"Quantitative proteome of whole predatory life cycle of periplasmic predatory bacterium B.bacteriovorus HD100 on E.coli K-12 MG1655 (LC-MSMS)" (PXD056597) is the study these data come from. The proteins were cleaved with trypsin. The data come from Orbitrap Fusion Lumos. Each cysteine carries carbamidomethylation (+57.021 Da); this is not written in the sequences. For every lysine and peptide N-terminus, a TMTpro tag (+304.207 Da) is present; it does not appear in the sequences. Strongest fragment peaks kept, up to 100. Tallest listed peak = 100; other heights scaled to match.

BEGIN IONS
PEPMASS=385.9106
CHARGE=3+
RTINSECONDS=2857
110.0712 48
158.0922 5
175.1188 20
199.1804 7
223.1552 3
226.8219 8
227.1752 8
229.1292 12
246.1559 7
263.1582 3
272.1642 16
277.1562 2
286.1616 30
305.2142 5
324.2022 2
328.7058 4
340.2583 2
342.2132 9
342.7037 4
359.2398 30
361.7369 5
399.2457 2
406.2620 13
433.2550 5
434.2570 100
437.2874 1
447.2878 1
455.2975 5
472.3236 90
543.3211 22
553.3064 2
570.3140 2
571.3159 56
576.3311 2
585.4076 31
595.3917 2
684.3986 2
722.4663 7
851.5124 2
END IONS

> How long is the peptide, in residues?
The peptide is 7 residues long.

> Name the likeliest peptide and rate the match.
EHILLAR
Probability correct: 99%

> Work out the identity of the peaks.
175.1188  y1+ +R
246.1559  y2+ +A
359.2398  y3+ +L
472.3236  y4+ +L
585.4076  y5+ +I
722.4663  y6+ +H
361.7369  y6++
434.2570  b1+ +E
571.3159  b2+ +H
286.1616  b2++
684.3986  b3+ +I
342.7037  b3++
399.2457  b4++ +L
158.0922  y1-NH3+
229.1292  y2-NH3+
342.2132  y3-NH3+
455.2975  y4-NH3+
553.3064  b2-H2O+
277.1562  b2-H2O++
406.2620  a1+
543.3211  a2+
199.1804  int(IL-CO)
227.1752  int(IL)
340.2583  int(ILL)
110.0712  immonium H
305.2142  whole tag

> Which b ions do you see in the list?
b1, b2, b3 and b4.